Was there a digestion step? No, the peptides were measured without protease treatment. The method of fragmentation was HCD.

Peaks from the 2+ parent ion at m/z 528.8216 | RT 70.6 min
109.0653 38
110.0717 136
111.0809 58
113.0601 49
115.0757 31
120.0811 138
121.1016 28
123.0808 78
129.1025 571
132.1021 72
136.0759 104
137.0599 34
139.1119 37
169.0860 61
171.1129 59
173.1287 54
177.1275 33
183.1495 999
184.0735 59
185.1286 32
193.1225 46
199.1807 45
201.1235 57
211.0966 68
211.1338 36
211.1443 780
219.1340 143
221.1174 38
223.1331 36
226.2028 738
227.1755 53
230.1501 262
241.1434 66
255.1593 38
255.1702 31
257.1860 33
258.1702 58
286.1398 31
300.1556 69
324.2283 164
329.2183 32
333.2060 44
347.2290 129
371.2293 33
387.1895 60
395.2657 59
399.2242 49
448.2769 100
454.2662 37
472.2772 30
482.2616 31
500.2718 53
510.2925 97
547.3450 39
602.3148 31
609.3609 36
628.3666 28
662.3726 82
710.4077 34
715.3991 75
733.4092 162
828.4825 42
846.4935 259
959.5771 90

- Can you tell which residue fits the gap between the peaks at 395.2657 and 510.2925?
  It works out to 115.0268, which fits aspartate (D) (residue mass 115.0269).

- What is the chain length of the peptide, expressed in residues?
  A total of 10 residues.

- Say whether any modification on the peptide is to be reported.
  None.

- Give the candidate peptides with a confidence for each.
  {"PLLADVTKSL": "very high, 99%"}

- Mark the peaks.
  y1	132.1021
a2	183.1495
internal LA	185.1286
internal LL-CO	199.1807
y2-H2O	201.1235
b2	211.1443
y2	219.1340
internal LL	227.1755
internal TK	230.1501
internal ADV	286.1398
internal LAD	300.1556
b3	324.2283
y3-H2O	329.2183
y3	347.2290
internal ADVT	387.1895
b4	395.2657
internal LADV	399.2242
y4	448.2769
b9-H2O(2+)	454.2662
b5	510.2925
y5	547.3450
b6	609.3609
y6	662.3726
b7	710.4077
y7-H2O	715.3991
y7	733.4092
y8-H2O	828.4825
y8	846.4935
y9	959.5771

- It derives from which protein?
  Peroxiredoxin-2 (Prdx2, Q61171), residues 102 to 111.

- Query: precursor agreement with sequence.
  The error is +5.7 ppm relative to the theoretical m/z of 528.8186.